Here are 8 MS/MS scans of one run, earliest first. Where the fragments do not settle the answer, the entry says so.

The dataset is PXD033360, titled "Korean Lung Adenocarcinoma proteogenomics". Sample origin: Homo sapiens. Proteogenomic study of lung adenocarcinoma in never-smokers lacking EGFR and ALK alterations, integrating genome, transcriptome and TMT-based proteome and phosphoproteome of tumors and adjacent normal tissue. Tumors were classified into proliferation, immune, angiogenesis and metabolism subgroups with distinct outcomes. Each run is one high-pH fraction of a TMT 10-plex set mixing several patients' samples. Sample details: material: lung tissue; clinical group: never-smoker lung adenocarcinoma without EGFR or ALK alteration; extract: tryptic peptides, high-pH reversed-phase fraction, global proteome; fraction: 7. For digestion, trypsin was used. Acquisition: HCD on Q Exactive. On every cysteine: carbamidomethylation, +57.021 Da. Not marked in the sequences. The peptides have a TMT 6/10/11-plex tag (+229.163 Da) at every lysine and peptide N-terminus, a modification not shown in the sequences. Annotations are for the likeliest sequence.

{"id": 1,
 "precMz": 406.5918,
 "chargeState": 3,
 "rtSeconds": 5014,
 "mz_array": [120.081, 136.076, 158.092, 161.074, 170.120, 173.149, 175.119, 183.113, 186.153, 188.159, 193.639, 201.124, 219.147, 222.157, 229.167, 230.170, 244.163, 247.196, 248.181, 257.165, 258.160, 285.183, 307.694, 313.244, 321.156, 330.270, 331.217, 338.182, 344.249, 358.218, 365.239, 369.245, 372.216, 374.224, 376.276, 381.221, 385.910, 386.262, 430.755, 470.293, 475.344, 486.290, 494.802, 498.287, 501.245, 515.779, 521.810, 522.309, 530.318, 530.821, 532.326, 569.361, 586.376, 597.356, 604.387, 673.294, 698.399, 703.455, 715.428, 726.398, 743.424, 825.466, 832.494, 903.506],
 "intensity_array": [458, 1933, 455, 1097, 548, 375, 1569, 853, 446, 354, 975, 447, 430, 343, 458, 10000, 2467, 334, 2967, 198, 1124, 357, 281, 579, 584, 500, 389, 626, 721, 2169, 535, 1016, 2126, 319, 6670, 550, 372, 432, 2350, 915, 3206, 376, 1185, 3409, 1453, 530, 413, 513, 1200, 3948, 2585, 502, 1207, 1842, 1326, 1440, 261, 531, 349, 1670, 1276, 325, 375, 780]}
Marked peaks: none
Proposed sequence: no peptide assigned

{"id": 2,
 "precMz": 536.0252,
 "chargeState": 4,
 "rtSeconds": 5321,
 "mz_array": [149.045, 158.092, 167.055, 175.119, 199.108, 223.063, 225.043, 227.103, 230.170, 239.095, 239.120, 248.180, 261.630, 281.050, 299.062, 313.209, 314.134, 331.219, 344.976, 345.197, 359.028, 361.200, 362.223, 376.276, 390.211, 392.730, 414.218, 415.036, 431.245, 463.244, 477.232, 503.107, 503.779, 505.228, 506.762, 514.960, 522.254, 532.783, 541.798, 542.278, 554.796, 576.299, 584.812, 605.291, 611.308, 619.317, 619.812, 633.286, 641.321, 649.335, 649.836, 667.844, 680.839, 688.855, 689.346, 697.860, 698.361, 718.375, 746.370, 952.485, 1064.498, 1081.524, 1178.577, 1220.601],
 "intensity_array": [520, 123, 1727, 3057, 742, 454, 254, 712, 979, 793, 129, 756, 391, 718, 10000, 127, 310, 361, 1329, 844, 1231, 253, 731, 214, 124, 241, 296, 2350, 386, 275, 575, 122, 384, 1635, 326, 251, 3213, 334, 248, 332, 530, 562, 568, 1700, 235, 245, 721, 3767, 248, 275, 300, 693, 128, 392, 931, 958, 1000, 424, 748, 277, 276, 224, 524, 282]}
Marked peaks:
175.119  y1 +R
331.219  y2 +R
392.730  y6^2
361.200  y9^3 +PAE
584.812  y10^2 +S
390.211  y10^3
649.335  y11^2 +E
697.860  y12^2 +P
345.197  b1 +D
505.228  b2 +C
633.286  b3 +Q
746.370  b4 +L
158.092  y1-NH3
313.209  y2-H2O
532.783  y9-NH3^2
576.299  y10-NH3^2
688.855  y12-H2O^2
689.346  y12-NH3^2
477.232  a2
605.291  a3
718.375  a4
314.134  internal PES
230.170  whole tag
649.836  y11^2 isotope
698.361  y12^2 isotope
Proposed sequence: DCQLPESPAERAPERR picked at isotope +1, probability 0.99
Order taken from the database: P8-E10, R11-E14

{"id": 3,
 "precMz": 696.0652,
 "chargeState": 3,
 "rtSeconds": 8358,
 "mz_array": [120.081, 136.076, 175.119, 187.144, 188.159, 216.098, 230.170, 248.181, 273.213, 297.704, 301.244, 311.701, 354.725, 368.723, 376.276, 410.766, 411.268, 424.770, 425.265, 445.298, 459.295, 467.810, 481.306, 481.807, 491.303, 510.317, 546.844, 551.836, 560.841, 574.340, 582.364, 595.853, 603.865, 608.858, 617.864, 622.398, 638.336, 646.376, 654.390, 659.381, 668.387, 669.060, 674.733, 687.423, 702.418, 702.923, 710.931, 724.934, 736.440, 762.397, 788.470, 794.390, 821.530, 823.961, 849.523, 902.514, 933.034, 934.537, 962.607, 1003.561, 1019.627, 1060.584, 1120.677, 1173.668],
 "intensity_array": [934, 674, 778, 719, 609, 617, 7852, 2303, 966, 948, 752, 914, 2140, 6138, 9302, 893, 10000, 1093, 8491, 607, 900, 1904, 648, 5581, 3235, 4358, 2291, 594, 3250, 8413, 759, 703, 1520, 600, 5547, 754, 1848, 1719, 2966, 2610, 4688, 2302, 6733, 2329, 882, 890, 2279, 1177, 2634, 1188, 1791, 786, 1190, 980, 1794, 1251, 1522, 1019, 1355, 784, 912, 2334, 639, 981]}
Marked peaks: none
Proposed sequence: unknown

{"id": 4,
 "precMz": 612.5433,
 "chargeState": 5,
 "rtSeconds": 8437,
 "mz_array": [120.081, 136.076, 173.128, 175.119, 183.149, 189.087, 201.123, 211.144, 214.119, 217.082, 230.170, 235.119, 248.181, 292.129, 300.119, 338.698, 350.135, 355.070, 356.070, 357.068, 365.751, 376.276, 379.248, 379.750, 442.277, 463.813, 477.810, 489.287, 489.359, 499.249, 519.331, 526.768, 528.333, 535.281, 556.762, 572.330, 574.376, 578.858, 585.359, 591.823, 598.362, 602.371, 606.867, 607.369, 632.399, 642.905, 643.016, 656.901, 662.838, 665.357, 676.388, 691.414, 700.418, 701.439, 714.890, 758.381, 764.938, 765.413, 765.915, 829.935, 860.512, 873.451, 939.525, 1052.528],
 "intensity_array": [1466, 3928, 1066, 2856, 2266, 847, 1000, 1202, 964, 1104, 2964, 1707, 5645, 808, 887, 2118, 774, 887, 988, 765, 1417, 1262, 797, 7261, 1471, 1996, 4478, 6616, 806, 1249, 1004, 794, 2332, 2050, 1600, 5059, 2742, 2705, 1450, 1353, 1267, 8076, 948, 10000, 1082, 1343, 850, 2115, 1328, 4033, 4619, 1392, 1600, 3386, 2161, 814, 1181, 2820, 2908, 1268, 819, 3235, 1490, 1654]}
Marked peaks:
175.119  y1 +R
572.330  y4 +HLF
535.281  y8^2
591.823  y9^2 +L
665.357  y10^2 +F
714.890  y11^2 +V
765.413  y12^2 +T
829.935  y13^2 +E
873.451  y14^2 +S
379.750  b3^2 +NGK
477.810  b5^2 +PV
528.333  b6^2 +T
578.858  b7^2 +T
607.369  b8^2 +G
656.901  b9^2 +V
700.418  b10^2 +S
764.938  b11^2 +E
526.768  y8-NH3^2
519.331  b6-H2O^2
598.362  b8-H2O^2
691.414  b10-H2O^2
173.128  internal VT-CO
183.149  internal LP-CO
189.087  internal SE-CO
201.123  internal VT
211.144  internal LP
217.082  internal SE
120.081  Imm-F
230.170  whole tag
765.915  y12^2 isotope
Proposed sequence: NGKPVTTGVSETVFLPREDHLFR picked at isotope +1, probability 0.99
Order taken from the database: N1-K3, P4-V5, P16-D19, H20-F22

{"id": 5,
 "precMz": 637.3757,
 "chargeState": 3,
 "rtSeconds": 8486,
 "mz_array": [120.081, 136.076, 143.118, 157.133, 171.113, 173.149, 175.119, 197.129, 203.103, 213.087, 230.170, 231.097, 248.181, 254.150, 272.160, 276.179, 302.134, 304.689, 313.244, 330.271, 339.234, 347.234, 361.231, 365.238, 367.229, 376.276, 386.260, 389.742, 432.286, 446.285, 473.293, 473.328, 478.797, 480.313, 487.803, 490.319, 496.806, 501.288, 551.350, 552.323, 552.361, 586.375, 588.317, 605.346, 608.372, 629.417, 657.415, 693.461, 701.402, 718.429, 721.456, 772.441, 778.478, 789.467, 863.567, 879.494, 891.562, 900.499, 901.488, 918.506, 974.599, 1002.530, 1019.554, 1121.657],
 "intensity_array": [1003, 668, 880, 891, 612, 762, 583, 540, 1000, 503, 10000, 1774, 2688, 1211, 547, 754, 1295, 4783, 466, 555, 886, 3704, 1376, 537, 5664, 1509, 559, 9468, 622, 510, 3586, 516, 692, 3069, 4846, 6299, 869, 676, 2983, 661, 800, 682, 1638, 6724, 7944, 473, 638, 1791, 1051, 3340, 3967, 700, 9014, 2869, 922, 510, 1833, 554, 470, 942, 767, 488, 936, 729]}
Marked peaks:
490.319  y2 +KN
605.346  y3 +D
718.429  y4 +I
789.467  y5 +A
918.506  y6 +E
1019.554  y7 +T
772.441  y13^2
367.229  b1 +H
480.313  b2 +L
551.350  b3 +A
276.179  b3^2
608.372  b4 +G
304.689  b4^2
721.456  b5 +L
361.231  b5^2
778.478  b6 +G
389.742  b6^2
891.562  b7 +L
446.285  b7^2
496.806  b8^2 +T
1121.657  b9 +E
473.293  y2-NH3
588.317  y3-NH3
701.402  y4-NH3
900.499  y6-H2O
901.488  y6-NH3
1002.530  y7-NH3
974.599  b8-H2O
487.803  b8-H2O^2
552.323  b9-H2O^2
339.234  a1
693.461  a5
863.567  a7
143.118  internal GL-CO
171.113  internal GL
203.103  internal TE-CO
213.087  internal TE-H2O
231.097  internal TE
254.150  internal GLT-H2O
272.160  internal GLT
302.134  internal TEA
586.375  internal IDK
657.415  internal AIDK
230.170  whole tag
Proposed sequence: HLAGLGLTEAIDKN, probability 0.99
Order taken from the database: K13-N14

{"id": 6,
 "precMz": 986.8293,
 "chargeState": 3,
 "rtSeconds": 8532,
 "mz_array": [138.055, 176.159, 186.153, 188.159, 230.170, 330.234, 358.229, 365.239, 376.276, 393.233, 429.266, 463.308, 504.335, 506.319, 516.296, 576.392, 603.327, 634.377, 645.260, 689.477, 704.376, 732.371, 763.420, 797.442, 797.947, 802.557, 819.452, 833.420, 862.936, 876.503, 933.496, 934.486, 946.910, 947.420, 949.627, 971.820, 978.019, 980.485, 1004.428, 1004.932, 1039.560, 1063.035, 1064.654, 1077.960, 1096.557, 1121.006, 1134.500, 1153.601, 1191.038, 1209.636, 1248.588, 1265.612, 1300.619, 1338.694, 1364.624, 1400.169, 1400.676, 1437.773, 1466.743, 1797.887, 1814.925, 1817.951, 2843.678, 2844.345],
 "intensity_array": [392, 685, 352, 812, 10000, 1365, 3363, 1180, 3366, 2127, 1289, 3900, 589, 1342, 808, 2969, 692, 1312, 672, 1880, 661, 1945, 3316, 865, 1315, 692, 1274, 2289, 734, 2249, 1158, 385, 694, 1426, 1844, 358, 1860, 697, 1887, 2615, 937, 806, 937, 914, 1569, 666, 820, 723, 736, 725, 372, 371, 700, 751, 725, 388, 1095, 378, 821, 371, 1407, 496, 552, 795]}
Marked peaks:
376.276  y1 +K
463.308  y2 +S
576.392  y3 +I
689.477  y4 +L
802.557  y5 +I
949.627  y6 +F
1064.654  y7 +D
1437.773  y11
797.442  y12^2 +R
358.229  b1 +Q
429.266  b2 +A
516.296  b3 +S
603.327  b4 +S
732.371  b5 +E
833.420  b6 +T
946.910  b16^2
1004.428  b17^2 +D
1077.960  b18^2 +F
1134.500  b19^2 +I
1191.038  b20^2 +L
330.234  a1
704.376  a5
980.485  precursor-NH3^3
230.170  whole tag
797.947  y12^2 isotope
1004.932  b17^2 isotope
Proposed sequence: QASSETPGCTDRGNSDDFILISK picked at isotope +2, probability 0.99
Order taken from the database: P7-D11, G13-D16

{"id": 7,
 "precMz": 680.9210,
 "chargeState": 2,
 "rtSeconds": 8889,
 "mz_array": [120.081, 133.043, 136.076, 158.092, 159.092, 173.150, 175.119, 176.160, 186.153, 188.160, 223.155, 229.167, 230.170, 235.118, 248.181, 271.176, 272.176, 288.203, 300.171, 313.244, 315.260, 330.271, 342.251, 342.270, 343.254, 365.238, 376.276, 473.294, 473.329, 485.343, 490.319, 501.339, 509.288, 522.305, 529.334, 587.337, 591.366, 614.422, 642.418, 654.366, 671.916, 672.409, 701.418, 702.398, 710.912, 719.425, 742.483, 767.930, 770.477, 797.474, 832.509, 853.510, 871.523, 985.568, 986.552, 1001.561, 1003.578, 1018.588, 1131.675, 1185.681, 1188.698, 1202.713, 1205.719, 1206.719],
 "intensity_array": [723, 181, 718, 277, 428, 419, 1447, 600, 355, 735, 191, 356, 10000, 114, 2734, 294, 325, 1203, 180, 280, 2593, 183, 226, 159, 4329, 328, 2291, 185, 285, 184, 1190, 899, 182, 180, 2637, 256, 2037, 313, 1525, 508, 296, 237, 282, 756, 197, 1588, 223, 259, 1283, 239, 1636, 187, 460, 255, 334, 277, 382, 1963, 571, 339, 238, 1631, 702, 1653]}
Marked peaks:
376.276  y1 +K
490.319  y2 +N
591.366  y3 +T
719.425  y4 +Q
832.509  y5 +L
1018.588  y6 +W
343.254  b1 +L
529.334  b2 +W
642.418  b3 +L
770.477  b4 +Q
871.523  b5 +T
985.568  b6 +N
473.294  y2-NH3
701.418  y4-H2O
702.398  y4-NH3
1001.561  y6-NH3
853.510  b5-H2O
315.260  a1
501.339  a2
614.422  a3
742.483  a4
671.916  precursor-H2O^2
672.409  precursor-NH3^2
272.176  internal WL-CO
300.171  internal WL
159.092  Imm-W
230.170  whole tag
Proposed sequence: LWLQTNK, probability 0.99
Order taken from the database: none

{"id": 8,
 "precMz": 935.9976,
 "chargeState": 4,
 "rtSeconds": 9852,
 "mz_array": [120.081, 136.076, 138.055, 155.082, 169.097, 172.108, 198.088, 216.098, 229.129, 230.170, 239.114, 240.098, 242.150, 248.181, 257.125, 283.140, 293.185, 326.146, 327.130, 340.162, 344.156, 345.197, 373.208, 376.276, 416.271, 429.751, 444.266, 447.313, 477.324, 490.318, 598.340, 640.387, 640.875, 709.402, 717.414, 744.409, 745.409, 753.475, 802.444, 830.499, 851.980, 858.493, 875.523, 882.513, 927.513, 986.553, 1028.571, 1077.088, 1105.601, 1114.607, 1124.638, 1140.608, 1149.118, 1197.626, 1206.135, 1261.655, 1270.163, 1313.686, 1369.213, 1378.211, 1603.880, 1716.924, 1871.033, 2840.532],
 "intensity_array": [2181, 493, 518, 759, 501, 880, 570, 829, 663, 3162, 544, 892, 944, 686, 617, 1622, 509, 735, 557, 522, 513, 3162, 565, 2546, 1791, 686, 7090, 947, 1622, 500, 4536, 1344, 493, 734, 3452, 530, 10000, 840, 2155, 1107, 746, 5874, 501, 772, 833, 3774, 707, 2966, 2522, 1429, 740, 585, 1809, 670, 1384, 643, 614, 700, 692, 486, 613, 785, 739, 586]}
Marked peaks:
376.276  y1 +K
477.324  y2 +T
640.387  y3 +Y
753.475  y4 +L
882.513  y5 +E
1124.638  y7 +LE
640.875  y8^2 +R
709.402  y9^2 +H
1603.880  y10 +W
802.444  y10^2
851.980  y11^2 +V
1871.033  y13 +PA
1028.571  y15^2 +GQ
1077.088  y16^2 +P
1105.601  y17^2 +G
1149.118  y18^2 +S
1206.135  y19^2 +N
1270.163  y20^2 +Q
1313.686  y21^2 +S
345.197  b1 +D
444.266  b2 +V
598.340  b4 +PG
745.409  b5 +F
858.493  b6 +L
986.553  b7 +Q
1114.607  b8 +Q
927.513  y13-NH3^2
1140.608  y18-NH3^2
1197.626  y19-NH3^2
1261.655  y20-NH3^2
416.271  a2
717.414  a5
830.499  a6
155.082  internal PG
169.097  internal PA
198.088  internal QS-H2O
216.098  internal QS
229.129  internal QQ-CO
242.150  internal LQ
257.125  internal QQ
283.140  internal PGQ
326.146  internal QQS-H2O
340.162  internal GPGQ
344.156  internal QQS
120.081  Imm-F
136.076  Imm-Y
230.170  whole tag
Proposed sequence: DVPGFLQQSQNSGPGQPAVWHRLEELYTK picked at isotope +1, probability 0.99
Order taken from the database: P3-G4, G15-Q16, P17-A18, L23-E24